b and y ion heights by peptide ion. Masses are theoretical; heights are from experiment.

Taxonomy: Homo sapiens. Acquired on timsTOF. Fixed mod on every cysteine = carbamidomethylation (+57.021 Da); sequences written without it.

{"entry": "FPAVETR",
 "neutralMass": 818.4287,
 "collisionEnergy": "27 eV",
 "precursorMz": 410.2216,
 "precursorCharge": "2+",
 "mz": [276.167, 316.166, 405.209, 504.278, 575.315, 672.367],
 "intensity": [540, 278, 352, 403, 1000, 489],
 "ann": ["y2", "b3", "y3", "y4", "y5", "y6"]}

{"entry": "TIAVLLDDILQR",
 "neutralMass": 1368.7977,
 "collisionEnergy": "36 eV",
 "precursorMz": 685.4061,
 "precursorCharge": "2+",
 "mz": [385.245, 644.373, 759.400, 872.484, 985.568, 1084.636, 1155.673],
 "intensity": [915, 489, 936, 1000, 500, 489, 117],
 "ann": ["b4", "y5", "y6", "y7", "y8", "y9", "y10"]}

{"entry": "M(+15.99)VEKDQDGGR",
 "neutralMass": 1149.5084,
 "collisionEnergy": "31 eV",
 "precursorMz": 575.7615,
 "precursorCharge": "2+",
 "mz": [289.162, 532.247, 619.276, 647.274, 775.369, 904.412, 976.404],
 "intensity": [637, 1000, 833, 618, 843, 627, 88],
 "ann": ["y3", "y5", "b5", "y6", "y7", "y8", "b9"]}

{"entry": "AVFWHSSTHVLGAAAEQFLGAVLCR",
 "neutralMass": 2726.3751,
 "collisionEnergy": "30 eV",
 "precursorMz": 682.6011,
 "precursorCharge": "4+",
 "mz": [335.150, 394.726, 448.234, 527.249, 547.302, 576.783, 618.339, 632.329, 641.319, 675.361, 697.354, 732.873, 768.391, 788.419, 788.445, 832.913, 896.942, 935.513, 970.476, 1152.558, 1265.643],
 "intensity": [541, 541, 348, 830, 496, 719, 74, 556, 489, 1000, 400, 400, 326, 333, 355, 815, 778, 163, 763, 452, 348],
 "ann": ["y2", "y7^2+", "y3", "b9^2+", "y4", "b10^2+", "y5", "y11^2+", "b5", "y6", "b13^2+", "b14^2+", "b15^2+", "y15^2+", "y7", "b16^2+", "b17^2+", "y8", "b18^2+", "b10", "b11"]}

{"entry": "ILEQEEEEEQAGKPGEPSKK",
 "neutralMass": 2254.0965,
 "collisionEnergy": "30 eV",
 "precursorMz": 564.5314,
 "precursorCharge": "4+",
 "mz": [435.756, 459.293, 464.267, 484.277, 499.785, 563.814, 613.319, 628.336, 645.357, 692.857, 742.362, 742.409, 757.354, 757.378, 871.404, 886.421, 927.526, 1000.447, 1129.490],
 "intensity": [687, 649, 1000, 366, 709, 530, 731, 896, 261, 589, 664, 873, 328, 545, 321, 351, 418, 642, 373],
 "ann": ["y8^2+", "y4", "y9^2+", "b4", "y10^2+", "y11^2+", "b5", "y12^2+", "y6", "y13^2+", "b6", "y7", "b13^2+", "y14^2+", "b7", "y16^2+", "y9", "b8", "b9"]}

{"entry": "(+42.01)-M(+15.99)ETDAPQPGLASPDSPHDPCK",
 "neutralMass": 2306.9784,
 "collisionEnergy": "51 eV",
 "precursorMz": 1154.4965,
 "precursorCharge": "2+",
 "mz": [404.196, 420.144, 519.223, 535.170, 606.208, 656.282, 753.335, 1052.447, 1098.477, 1139.479, 1210.516, 1477.674],
 "intensity": [813, 1000, 667, 907, 773, 347, 373, 547, 480, 160, 586, 733],
 "ann": ["y3", "b3", "y4", "b4", "b5", "y5", "y6", "y9", "b10", "y10", "y11", "y14"]}

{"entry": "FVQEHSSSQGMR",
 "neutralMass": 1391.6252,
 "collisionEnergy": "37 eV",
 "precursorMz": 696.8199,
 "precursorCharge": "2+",
 "mz": [375.203, 578.271, 641.304, 665.304, 752.336, 889.394, 902.400, 1018.437, 1087.480],
 "intensity": [823, 844, 927, 896, 833, 1000, 385, 969, 354],
 "ann": ["b3", "y5", "b5", "y6", "y7", "y8", "b8", "y9", "b10"]}

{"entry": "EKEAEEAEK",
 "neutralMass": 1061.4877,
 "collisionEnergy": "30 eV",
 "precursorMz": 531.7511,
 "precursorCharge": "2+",
 "mz": [347.193, 387.187, 458.225, 476.235, 587.267, 605.278, 676.315, 787.347, 805.357],
 "intensity": [760, 300, 330, 670, 200, 810, 350, 400, 1000],
 "ann": ["y3", "b3", "b4", "y4", "b5", "y5", "y6", "b7", "y7"]}

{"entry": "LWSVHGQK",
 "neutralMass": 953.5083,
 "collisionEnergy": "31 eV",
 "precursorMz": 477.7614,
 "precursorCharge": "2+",
 "mz": [300.171, 332.193, 387.203, 469.252, 568.320, 655.352, 680.352, 841.432],
 "intensity": [421, 926, 237, 847, 290, 1000, 458, 574],
 "ann": ["b2", "y3", "b3", "y4", "y5", "y6", "b6", "y7"]}

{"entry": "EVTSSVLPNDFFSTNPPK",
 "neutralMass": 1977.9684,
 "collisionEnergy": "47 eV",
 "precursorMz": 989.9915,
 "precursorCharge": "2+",
 "mz": [330.166, 341.218, 417.198, 504.230, 556.309, 603.298, 643.341, 716.383, 1052.505, 1263.600, 1376.684, 1649.817],
 "intensity": [591, 530, 333, 765, 364, 689, 947, 1000, 151, 424, 402, 720],
 "ann": ["b3", "y3", "b4", "b5", "y5", "b6", "y6", "b7", "y9", "y11", "y12", "y15"]}

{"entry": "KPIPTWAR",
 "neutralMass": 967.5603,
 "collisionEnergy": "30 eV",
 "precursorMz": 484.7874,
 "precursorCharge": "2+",
 "mz": [339.239, 533.283, 537.340, 630.336, 743.420, 840.473],
 "intensity": [157, 214, 354, 1000, 210, 384],
 "ann": ["b3", "y4", "b5", "y5", "y6", "y7"]}

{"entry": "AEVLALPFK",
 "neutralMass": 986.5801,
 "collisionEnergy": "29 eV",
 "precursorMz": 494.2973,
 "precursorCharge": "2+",
 "mz": [300.155, 391.234, 688.439, 787.508, 916.550],
 "intensity": [688, 602, 462, 1000, 333],
 "ann": ["b3", "y3", "y6", "y7", "y8"]}